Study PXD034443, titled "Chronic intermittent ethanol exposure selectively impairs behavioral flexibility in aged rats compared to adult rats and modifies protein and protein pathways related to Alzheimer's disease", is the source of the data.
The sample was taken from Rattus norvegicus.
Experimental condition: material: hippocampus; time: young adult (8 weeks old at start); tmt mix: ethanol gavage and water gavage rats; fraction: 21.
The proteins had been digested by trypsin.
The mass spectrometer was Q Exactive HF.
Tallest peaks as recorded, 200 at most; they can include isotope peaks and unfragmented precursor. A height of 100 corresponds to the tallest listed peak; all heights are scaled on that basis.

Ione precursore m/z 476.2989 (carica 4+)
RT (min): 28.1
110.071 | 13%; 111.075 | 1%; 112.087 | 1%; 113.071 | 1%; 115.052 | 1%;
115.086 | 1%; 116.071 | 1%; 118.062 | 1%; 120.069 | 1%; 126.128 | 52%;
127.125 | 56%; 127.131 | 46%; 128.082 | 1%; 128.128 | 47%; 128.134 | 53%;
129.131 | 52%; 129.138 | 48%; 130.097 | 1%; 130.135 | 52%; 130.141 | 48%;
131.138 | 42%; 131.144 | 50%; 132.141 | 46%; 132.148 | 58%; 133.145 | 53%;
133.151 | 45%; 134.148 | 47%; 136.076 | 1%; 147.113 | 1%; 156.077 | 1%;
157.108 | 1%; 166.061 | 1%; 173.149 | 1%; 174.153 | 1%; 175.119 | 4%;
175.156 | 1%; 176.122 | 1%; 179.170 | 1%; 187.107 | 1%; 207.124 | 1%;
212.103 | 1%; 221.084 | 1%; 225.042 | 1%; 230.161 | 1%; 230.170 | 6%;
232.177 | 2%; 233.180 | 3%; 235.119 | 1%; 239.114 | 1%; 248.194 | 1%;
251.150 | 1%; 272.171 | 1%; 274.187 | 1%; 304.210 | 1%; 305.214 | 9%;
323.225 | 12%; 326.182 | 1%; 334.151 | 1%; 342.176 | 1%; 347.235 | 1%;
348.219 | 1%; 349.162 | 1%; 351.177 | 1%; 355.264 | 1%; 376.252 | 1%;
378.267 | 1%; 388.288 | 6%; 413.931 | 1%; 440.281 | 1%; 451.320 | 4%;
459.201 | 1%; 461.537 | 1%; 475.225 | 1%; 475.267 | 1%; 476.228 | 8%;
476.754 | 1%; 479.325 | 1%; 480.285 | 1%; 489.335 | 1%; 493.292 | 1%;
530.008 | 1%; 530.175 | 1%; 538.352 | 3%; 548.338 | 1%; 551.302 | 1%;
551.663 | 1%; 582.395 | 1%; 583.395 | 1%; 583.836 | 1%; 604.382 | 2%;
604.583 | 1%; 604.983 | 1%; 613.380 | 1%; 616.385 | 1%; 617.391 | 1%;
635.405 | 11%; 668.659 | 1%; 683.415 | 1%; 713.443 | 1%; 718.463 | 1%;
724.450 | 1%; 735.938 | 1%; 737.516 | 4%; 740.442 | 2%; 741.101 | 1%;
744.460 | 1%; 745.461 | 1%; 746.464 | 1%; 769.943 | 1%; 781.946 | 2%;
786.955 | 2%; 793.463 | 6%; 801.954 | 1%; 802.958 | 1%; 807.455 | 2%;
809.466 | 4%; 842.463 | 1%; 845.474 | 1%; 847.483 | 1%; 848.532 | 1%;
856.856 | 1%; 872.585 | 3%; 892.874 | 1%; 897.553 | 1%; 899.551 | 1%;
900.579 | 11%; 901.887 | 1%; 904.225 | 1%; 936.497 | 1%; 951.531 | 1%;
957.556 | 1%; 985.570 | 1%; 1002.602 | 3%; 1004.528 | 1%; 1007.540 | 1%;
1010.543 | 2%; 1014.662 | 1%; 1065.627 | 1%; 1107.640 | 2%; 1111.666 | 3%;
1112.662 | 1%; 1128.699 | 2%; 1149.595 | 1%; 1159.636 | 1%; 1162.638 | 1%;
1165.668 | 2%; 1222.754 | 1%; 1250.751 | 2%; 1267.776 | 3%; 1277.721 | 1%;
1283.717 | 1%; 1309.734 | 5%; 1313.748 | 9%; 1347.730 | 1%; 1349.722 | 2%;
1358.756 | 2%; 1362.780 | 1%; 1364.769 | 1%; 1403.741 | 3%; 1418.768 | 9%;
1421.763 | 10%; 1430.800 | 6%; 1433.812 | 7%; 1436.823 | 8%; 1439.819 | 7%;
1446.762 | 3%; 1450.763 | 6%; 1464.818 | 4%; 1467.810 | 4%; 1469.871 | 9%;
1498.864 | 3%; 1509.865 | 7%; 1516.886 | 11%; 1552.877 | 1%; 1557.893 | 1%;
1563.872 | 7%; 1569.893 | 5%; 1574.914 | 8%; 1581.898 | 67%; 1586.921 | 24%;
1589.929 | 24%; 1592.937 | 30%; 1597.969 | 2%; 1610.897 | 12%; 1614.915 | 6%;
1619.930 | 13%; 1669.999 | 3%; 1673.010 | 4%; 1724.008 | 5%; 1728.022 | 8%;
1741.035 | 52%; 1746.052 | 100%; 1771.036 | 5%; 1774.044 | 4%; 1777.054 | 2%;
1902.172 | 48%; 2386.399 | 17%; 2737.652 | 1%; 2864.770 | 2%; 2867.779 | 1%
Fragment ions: y(1) +K[TMTpro] (451.320); y(2) +S (538.352); y(3) +P (635.405); y(6) +PNR (1002.602); y(7) +Y (1165.668); b(1) +[TMTpro]-K[TMTpro] (737.516); b(2) +Y (900.579); b(4) +PN (1111.666); b(5) +R (1267.776); y(3)-H2O (617.391); y(6)-NH3 (985.570); y(6)-NH3 2+ (493.292); b(5)-NH3 (1250.751); a(2) (872.585); parent (1902.172); imm(R-NH3) (112.087); imm(Y) (136.076); tag ion (305.214); reporter (126.128); reporter (127.125); reporter (127.131); reporter (128.128); reporter (128.134); reporter (129.131); reporter (129.138); reporter (130.135); reporter (130.141); reporter (131.138); reporter (131.144); reporter (132.141); reporter (132.148); reporter (133.145); reporter (133.151); reporter (134.148); b(4) M+1 (1112.662)
Sequence: [TMTpro]-K[TMTpro]YPNRPSK[TMTpro]
Confidence: 0.90
PTMs: a TMTpro tag on the N-terminus, a TMTpro tag on K1 and a TMTpro tag on K8 | Molecular formula: C68[13C]21H147N17[15N]6O21 | Calculated mass: 1901.1669 Da | Mass error: -0.2 ppm | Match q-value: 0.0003 | Residues whose order the peaks leave open: P3-N4